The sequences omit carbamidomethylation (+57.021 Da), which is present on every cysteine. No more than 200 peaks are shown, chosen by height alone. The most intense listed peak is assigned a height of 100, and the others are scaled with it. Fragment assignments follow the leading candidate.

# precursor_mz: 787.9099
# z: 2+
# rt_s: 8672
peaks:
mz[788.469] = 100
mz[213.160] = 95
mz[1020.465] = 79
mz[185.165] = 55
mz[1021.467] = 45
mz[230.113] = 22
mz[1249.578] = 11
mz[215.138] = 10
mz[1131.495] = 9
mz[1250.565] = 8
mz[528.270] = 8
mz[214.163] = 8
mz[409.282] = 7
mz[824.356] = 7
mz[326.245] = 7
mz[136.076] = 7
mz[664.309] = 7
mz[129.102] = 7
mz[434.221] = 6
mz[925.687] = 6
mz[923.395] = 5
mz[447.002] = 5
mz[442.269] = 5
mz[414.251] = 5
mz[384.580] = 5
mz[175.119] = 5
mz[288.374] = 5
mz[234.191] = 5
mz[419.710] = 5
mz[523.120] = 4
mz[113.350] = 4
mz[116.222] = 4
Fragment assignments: y(1)-H2O 129.10 | a(2) 185.17 | b(2) 213.16 | b(2) isotope 214.16 | int(LT) 215.14 | int(TQ) 230.11 | b(3) 326.25 | b(4)-H2O 409.28 | y(4) 434.22 | y(6) 664.31 | y(7) 824.36 | y(8) 923.40 | y(9) 1020.47 | y(9) isotope 1021.47 | y(10)-NH3 1131.50 | y(11) 1249.58
Proposed peptide: VLLTQPVCTETGEK (confidence 90%)
Molecular formula: C67H115N17O24S
Monoisotopic mass: 1573.8022 Da
Explained intensity: 68%
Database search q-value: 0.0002
Source protein: protein-synthesizing GTPase (TRIADDRAFT_37737, B3RYA1)
Protein positions: 436-449
Observed mass: 1573.805 Da
Residues the ladder does not order: V1-L2, T4-Q5, T9-E10, T11-K14

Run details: Species sampled: Trichoplax sp. H2. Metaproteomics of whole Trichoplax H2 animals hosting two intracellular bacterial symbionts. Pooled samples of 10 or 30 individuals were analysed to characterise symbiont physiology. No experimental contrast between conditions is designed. Experimental condition: material: whole animals. Proteolysis was carried out with trypsin. Peptides were fragmented with HCD and the spectra were recorded on Q Exactive.